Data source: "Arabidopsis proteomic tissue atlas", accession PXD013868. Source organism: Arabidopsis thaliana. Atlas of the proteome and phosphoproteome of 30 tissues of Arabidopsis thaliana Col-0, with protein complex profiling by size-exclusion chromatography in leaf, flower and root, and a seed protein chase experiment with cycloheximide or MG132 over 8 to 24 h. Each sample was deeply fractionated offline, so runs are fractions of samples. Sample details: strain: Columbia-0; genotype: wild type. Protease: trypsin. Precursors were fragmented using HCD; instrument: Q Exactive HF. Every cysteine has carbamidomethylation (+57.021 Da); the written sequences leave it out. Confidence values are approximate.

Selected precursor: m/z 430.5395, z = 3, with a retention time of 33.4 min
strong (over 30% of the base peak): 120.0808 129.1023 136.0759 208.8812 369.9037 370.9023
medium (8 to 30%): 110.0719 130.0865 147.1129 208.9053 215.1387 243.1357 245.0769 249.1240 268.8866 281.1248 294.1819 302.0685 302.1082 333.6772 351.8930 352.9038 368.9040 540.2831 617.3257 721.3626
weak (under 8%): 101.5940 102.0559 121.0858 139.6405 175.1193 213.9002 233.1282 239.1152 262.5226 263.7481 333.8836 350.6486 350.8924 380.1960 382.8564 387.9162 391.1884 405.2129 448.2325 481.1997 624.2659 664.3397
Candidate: [Acetyl]-THVEDDKEFK - 0.99
Mods: acetylation on the N-terminus
Molecular formula: C56H84N14O21
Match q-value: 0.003
Precursor neutral mass: 1288.597 Da
Residues whose order the peaks leave open: D6-E8
Marked peaks: 129.1023 is y1-H2O | 120.0808 is F immonium | 110.0719 is H immonium | 147.1129 is y1 | 130.0865 is y1-NH3 | 281.1248 is b2 | 333.6772 is y5^2+ | 294.1819 is y2 | 380.1960 is b3 | 382.8564 is y9^3+ | 624.2659 is b5 | 102.0559 is E immonium | 391.1884 is y6^2+ | 405.2129 is y3-H2O | 121.0858 is F immonium isotope